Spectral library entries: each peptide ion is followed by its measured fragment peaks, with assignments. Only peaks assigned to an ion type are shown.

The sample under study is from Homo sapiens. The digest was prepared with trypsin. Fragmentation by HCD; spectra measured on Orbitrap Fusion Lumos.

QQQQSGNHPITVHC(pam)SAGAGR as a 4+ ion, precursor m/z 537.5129
240.098 / 53 "b2-NH3+"
257.124 / 29 "b2+"
360.203 / 14 "y4+"
368.157 / 31 "b3-NH3+"
415.194 / 18 "y8++"
431.235 / 42 "y5+"
445.700 / 17 "b8-H2O++"
516.586 / 28 "y15+++"
518.268 / 53 "y6+"
533.008 / 93 "precursor-H2O++++"
533.257 / 82 "precursor-NH3++++"
545.600 / 63 "y16+++"
588.290 / 16 "y17+++"
620.316 / 100 "y12++"
692.314 / 71 "y7+"
753.329 / 18 "b7-H2O+"
829.385 / 25 "y8+"
ID confidence: very likely, 90%

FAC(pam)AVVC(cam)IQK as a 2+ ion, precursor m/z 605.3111
120.081 / 100 "imm. F"
129.102 / 27 "y1-H2O+"
130.086 / 10 "y1-NH3+"
147.113 / 17 "y1+"
191.118 / 31 "a2+"
219.113 / 20 "b2+"
258.146 / 8 "y2-NH3+"
275.172 / 9 "y2+"
345.162 / 10 "internal-C(pam)AV"
359.172 / 13 "internal-VVC(cam)"
373.189 / 11 "internal-VC(cam)I"
388.257 / 7 "y3+"
393.160 / 12 "b3+"
548.287 / 20 "y4+"
647.355 / 31 "y5+"
729.395 / 5 "y6-NH3+"
746.423 / 31 "y6+"
817.460 / 40 "y7+"
991.507 / 34 "y8+"
1062.545 / 8 "y9+"
ID confidence: very likely, 90%

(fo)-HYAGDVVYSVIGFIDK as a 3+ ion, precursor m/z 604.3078
147.113 / 16 "y1+"
166.061 / 6 "b1+"
262.141 / 15 "y2+"
329.125 / 12 "b2+"
343.164 / 7 "internal-AGDV"
375.226 / 12 "y3+"
385.678 / 8 "b7++"
400.165 / 9 "b3+"
471.257 / 85 "y13+++"
522.287 / 10 "y4+"
572.211 / 62 "b5+"
579.317 / 52 "y5+"
643.289 / 21 "a6+"
671.280 / 100 "b6+"
692.399 / 68 "y6+"
770.346 / 53 "b7+"
861.476 / 71 "y8-NH3+"
878.502 / 40 "y8+"
1002.433 / 28 "b9-H2O+"
1041.563 / 35 "y9+"
ID confidence: very likely, 85%